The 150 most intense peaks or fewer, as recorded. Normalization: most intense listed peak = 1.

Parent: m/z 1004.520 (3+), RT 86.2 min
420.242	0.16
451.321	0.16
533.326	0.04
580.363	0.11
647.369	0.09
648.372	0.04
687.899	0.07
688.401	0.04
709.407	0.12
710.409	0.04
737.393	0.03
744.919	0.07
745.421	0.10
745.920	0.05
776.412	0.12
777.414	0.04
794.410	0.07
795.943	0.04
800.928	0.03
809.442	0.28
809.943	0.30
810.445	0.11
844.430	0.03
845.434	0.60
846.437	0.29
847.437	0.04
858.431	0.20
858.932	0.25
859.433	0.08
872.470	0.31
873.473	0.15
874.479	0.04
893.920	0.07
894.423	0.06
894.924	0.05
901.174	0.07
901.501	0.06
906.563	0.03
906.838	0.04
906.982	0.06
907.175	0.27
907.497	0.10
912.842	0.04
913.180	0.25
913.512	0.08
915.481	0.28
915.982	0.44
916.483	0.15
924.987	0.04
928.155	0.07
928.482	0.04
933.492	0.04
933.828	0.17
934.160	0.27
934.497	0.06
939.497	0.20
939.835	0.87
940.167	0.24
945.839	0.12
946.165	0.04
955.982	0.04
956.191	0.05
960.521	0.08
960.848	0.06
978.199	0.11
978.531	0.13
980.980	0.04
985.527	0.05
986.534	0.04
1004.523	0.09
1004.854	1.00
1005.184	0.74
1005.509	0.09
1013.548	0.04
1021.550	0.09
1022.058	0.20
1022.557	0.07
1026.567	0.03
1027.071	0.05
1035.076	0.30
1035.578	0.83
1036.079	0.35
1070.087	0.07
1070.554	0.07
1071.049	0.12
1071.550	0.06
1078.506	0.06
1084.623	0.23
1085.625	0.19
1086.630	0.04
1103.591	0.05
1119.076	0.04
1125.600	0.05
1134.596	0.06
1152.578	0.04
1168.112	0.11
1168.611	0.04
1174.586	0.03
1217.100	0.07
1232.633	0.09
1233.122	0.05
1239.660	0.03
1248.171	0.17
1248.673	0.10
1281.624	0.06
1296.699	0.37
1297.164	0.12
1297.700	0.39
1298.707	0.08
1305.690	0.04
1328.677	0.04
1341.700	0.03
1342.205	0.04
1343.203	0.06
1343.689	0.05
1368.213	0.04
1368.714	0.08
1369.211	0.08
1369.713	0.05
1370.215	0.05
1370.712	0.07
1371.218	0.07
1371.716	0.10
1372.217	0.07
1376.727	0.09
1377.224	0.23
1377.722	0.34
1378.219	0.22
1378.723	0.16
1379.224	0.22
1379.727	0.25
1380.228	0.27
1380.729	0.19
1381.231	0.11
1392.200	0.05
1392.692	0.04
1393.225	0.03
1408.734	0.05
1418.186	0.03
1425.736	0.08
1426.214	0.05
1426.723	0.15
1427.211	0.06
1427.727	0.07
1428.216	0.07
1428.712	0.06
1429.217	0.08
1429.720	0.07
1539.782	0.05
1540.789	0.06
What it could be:
1. [TMTpro]-DLNES[Phospho]PK[TMTpro]NEPDIVYEEK[TMTpro] (0.99)
Elemental formula: C111[13C]21H211N24[15N]6O46P; Calculated mass: 3010.5358 Da; Cleavages seen: 13 of 16; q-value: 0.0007; Source protein: Uncharacterized protein (PF3D7_1445700, Q8IL16); Residues: 32-48
Identified fragments: 845.434: b5-H3PO4+; 915.982: b11-H3PO4++ 13C; 1297.700: y8+ 13C; 1296.699: y8+; 872.470: y4+; 809.943: b9-H3PO4++ 13C; 1035.076: y12++; 846.437: b5-H3PO4+ 13C; 809.442: b9-H3PO4++; 915.481: b11-H3PO4++; 858.932: b9++ 13C; 1084.623: y6+; 858.431: b9++; 1022.058: b13-H3PO4++ 13C; 1085.625: y6+ 13C; 420.242: b1+; 451.321: y1+; 916.483: b11-H3PO4++ 13C2; 873.473: y4+ 13C; 776.412: b4+; 1071.049: b13++ 13C; 709.407: y3+; 810.445: b9-H3PO4++ 13C2; 580.363: y2+; 745.421: b8-H3PO4++ 13C; 647.369: b3+; 1021.550: b13-H3PO4++; 1004.523: precursor+++; 1298.707: y8+ 13C2; 1425.736: y9+; 859.433: b9++ 13C2; 1070.554: b13++; 687.899: b7-H3PO4++; 1022.557: b13-H3PO4++ 13C2; 744.919: b8-H3PO4++; 1540.789: y10+ 13C; 1071.550: b13++ 13C2; 1027.071: y12-NH3++ 13C; 745.920: b8-H3PO4++ 13C2; 1539.782: y10+; 985.527: int(PK[TMTpro]NEPD); 847.437: b5-H3PO4+ 13C2; 777.414: b4+ 13C; 710.409: y3+ 13C; 1086.630: y6+ 13C2; 533.326: b2+; 648.372: b3+ 13C; 986.534: int(PK[TMTpro]NEPD) 13C; 874.479: y4+ 13C2; 688.401: b7-H3PO4++ 13C; 1174.586: y14-NH3++; 1026.567: y12-NH3++

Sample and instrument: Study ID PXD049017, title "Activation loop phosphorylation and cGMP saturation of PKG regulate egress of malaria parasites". Taxon: Plasmodium falciparum 3D7. Sample conditions: strain: 3D7; material: schizonts; treatment: compound 2 for 2 h then washout for 15 min; extract: phosphopeptides (SMOAC TiO2 and Fe-NTA), high pH reversed-phase fraction; tmt mix: PKG-GFP control, pkg T695A and pkg T695E lines (rapamycin treated), 3 biological x 2 technical replicates; fraction: 4. The protease used was trypsin. For these measurements the instrument was Orbitrap Eclipse and fragmentation was done by CID.